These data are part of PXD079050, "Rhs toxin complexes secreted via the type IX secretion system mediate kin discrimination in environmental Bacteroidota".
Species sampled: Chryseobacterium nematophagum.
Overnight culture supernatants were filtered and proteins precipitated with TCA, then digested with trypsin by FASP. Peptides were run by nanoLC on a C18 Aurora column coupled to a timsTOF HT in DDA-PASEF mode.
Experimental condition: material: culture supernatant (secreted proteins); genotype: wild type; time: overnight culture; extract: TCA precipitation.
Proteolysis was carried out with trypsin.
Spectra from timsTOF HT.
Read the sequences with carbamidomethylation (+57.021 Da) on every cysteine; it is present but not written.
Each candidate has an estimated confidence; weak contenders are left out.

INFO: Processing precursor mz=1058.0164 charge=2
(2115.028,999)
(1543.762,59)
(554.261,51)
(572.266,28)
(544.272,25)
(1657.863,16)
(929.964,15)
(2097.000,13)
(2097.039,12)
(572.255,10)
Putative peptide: AGEGGSIPTSYADYKEVSGVK [0.60]; alternatively something else [0.40]
Measured neutral mass: 2114.018 Da
Assignments: 544.272: a7+, 554.261: b7-H2O+, 572.266: b7+, 1543.762: y14+, 2115.028: prec+